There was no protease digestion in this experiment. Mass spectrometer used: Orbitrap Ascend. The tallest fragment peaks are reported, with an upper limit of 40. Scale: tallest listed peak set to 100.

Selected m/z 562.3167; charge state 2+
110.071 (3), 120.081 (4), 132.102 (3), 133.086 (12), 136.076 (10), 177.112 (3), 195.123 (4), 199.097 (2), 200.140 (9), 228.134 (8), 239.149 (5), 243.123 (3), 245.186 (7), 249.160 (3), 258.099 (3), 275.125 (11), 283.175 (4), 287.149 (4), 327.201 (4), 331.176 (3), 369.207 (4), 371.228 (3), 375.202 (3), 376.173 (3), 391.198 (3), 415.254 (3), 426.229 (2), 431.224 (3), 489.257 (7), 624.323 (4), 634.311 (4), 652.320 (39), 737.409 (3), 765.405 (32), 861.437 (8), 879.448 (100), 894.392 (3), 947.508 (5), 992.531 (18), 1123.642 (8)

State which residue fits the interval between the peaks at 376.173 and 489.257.
The interval measures 113.084 and matches leucine or isoleucine (L/I), residue mass 113.084.

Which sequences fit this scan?
1. HHTLYINLI [confident, 99%]

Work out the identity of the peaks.
110.07  imm(H)
132.10  y1
136.08  imm(Y)
200.14  internal IN-CO
228.13  internal IN
245.19  y2
275.13  b2
376.17  b3
391.20  internal YIN
431.22  b7-H2O²⁺
489.26  b4
624.32  a5
634.31  b5-H2O
652.32  b5
737.41  a6
765.41  b6
861.44  b7-H2O
879.45  b7
992.53  b8

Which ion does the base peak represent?
Assignment for m/z 879.448: b7, i.e. the first 7 residues (HHTLYIN), charge 1+.